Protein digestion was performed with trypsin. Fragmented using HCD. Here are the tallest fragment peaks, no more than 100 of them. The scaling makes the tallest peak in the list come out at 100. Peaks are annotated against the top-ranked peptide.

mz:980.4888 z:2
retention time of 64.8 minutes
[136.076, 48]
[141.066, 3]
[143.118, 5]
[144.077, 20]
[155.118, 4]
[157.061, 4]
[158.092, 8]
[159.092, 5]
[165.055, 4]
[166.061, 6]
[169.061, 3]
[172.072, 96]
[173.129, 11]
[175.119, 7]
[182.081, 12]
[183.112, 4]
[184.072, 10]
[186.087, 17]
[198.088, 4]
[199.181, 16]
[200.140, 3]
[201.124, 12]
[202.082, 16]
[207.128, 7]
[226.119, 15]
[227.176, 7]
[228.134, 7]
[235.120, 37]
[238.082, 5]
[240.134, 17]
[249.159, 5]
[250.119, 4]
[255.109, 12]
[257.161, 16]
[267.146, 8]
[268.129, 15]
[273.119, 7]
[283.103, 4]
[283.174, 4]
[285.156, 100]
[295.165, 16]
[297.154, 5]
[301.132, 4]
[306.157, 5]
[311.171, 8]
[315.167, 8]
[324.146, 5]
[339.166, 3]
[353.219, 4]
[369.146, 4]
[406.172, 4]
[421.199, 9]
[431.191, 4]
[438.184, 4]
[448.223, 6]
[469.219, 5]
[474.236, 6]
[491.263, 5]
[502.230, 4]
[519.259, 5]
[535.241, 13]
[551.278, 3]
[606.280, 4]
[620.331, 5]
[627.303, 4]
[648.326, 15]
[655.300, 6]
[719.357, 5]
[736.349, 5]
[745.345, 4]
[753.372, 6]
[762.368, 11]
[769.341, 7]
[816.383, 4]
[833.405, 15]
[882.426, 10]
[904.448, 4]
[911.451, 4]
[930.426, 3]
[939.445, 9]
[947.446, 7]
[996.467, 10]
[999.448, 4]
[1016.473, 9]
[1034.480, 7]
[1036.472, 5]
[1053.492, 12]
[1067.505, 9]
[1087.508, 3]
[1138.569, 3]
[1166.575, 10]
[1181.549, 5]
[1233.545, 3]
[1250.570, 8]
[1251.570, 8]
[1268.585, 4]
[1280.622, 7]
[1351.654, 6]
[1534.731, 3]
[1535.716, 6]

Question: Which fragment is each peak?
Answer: 285.156 is b3, 172.072 is b2, 136.076 is Y immonium, 235.120 is int PH, 144.077 is a2, 186.087 is int NA, 202.082 is int NS, 257.161 is a3, 295.165 is y2, 199.181 is int LL-28, 268.129 is b3-17, 833.405 is b15(2+), 648.326 is int PHWNI, 535.241 is int PHWN, 182.081 is y1, 1053.492 is b9, 255.109 is int ANS-18, 201.124 is int SL, 762.368 is int PHWNIN, 173.129 is int SL-28, 184.072 is int NS-18, 1166.575 is b10, 939.445 is b8, 421.199 is int PHW, 158.092 is int NA-28, 315.167 is int NSL, 267.146 is b3-18, 273.119 is int ANS, 227.176 is int LL, 228.134 is int NI, 1280.622 is b11, 1351.654 is b12, 448.223 is b4, 753.372 is b7, 1535.716 is b14-17, 297.154 is int NSL-18, 469.219 is int YAPH, 306.157 is int APH, 1036.472 is b9-17, 736.349 is b7-17, 491.263 is a5, 324.146 is int HW, 519.259 is b5, 159.092 is W immonium, 301.132 is int WN, 502.230 is b5-17, 431.191 is b4-17, 183.112 is int SL-18, 911.451 is a8, 200.140 is int NI-28, 1534.731 is b14-18

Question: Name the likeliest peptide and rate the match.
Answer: NGIYAPHWNINANSLLY (99%)

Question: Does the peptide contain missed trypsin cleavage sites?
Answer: Count: 0.